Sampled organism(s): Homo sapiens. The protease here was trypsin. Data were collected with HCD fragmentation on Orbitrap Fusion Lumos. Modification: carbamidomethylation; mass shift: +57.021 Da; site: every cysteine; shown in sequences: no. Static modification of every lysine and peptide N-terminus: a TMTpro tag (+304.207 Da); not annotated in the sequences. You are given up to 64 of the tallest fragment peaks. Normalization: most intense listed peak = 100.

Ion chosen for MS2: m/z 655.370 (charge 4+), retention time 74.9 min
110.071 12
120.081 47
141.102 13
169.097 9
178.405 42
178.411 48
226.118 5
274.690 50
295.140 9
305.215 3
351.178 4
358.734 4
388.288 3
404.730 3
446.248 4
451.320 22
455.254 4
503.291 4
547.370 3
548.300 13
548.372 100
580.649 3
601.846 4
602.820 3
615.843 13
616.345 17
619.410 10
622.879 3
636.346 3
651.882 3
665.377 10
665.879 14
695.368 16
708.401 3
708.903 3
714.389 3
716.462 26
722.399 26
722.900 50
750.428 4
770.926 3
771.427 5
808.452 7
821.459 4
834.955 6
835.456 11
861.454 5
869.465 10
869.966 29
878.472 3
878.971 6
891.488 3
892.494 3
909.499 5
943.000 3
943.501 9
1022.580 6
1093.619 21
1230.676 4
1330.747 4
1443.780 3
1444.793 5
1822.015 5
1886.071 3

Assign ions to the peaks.
- 110.071: imm(H)
- 120.081: imm(F)
- 141.102: int(PA-CO)
- 169.097: int(PA)
- 226.118: int(PQ)
- 274.690: y2²⁺
- 305.215: tag ion
- 351.178: int(HVN)
- 358.734: y4²⁺
- 451.320: y1
- 548.300: b2
- 548.372: y2
- 615.843: b8²⁺
- 616.345: b8²⁺ iso1
- 619.410: y3
- 665.377: b9²⁺
- 665.879: b9²⁺ iso1
- 695.368: b3
- 716.462: y4
- 722.399: b10²⁺
- 770.926: b11²⁺
- 771.427: b11²⁺ iso1
- 808.452: b4
- 834.955: b12²⁺
- 869.465: b13-H2O²⁺
- 878.472: b13²⁺
- 878.971: b13²⁺ iso1
- 891.488: b5-H2O
- 892.494: b5-H2O iso1
- 909.499: b5
- 943.000: b14-H2O²⁺
- 1022.580: b6
- 1093.619: b7
- 1230.676: b8
- 1443.780: b10
- 1444.793: b10 iso1

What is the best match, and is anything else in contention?
1. NEFITLAHVNPQSFPAPK, high, 99%

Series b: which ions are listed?
b2, b3, b4, b5, b6, b7, b8, b9, b10, b11, b12 and b13.

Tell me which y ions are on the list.
y1, y2, y3 and y4.

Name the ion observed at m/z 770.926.
m/z 770.926 is assigned as b11²⁺, that is, the first 11 residues (NEFITLAHVNP), charge 2+.